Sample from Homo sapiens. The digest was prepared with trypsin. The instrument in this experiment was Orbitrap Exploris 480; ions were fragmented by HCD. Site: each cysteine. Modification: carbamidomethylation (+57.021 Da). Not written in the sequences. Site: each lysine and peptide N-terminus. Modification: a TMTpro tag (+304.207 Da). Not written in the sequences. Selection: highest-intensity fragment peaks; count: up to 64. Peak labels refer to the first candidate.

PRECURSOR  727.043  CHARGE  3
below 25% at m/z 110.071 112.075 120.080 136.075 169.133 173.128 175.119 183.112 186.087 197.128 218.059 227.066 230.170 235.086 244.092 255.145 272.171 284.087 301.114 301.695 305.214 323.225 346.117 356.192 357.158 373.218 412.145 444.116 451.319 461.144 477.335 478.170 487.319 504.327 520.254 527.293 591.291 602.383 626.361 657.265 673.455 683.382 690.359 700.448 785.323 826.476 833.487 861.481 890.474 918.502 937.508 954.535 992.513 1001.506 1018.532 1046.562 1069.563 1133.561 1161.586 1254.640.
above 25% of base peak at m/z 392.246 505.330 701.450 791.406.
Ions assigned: 505.330 b2, 701.450 b4, 791.406 y7, 392.246 b1, 826.476 y8-CH4SO, 591.291 y5, 861.481 b5, 890.474 y8, 673.455 a4, 527.293 y5-CH4SO, 272.171 y2, 690.359 y6, 244.092 int. QD, 1069.563 y10-CH4SO, 461.144 int. CGQD, 346.117 int. CGQ, 487.319 b2-H2O, 477.335 a2, 954.535 y9-CH4SO, 626.361 y6-CH4SO, 175.119 y1, 918.502 b6, 305.214 intact tag, 186.087 int. GQ, 373.218 y3, 255.145 y2-NH3, 657.265 int. PVCGQD, 1133.561 y10, 301.114 int. GQD, 218.059 int. CG, 1161.586 b8, 602.383 b3, 1018.532 y9, 1254.640 y12-CH4SO, 833.487 a5, 1046.562 b7, 1001.506 y9-NH3, 169.133 int. PV-CO, 356.192 y3-NH3, 357.158 int. PVC, 520.254 y4, 197.128 int. PV
Call: SIPVCGQDQVTVAM[Oxidation]TPR
Est. probability: 99%
Mods: oxidation on M14 | Elemental formula: C85[13C]7H156N24[15N]2O30S2 | Explained intensity: 85% | Backbone bonds with an ion: 16 of 16 | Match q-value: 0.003 | Source protein: Prothrombin (F2, P00734) | Residues: 182-198 | Specificity: one end was not made by the enzyme | Order taken from the database: none